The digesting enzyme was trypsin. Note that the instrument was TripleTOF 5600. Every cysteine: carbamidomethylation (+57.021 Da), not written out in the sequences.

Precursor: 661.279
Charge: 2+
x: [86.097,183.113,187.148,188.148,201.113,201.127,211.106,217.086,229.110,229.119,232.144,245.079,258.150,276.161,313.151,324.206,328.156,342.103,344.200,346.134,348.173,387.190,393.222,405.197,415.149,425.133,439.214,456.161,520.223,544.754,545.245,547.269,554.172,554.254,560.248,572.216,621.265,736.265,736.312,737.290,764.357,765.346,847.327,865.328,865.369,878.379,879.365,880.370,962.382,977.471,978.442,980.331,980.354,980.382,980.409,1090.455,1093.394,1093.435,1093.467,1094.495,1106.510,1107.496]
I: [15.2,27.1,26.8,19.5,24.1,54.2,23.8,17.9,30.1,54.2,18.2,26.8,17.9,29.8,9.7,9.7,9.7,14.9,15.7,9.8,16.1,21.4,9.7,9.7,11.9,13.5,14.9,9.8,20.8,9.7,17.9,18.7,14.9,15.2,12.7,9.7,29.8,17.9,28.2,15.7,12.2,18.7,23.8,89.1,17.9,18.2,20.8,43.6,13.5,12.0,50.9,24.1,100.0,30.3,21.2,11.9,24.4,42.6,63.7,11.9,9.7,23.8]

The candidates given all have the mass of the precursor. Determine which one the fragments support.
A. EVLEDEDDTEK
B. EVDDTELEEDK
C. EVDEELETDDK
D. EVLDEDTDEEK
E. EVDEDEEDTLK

D. b and y ions matched: 4 for A, 4 for B, 3 for C, 8 for D and 3 for E.

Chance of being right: 0.99
Ion assignments: {"imm(L/I)": 86.097, "a2": 201.127, "b2-H2O": 211.106, "b2": 229.119, "y2-H2O": 258.150, "y3-H2O": 387.190, "y3": 405.197, "b4-H2O": 439.214, "y4": 520.223, "y5": 621.265, "y6": 736.312, "y7-H2O": 847.327, "y7": 865.328, "y8": 980.382, "y9": 1093.467}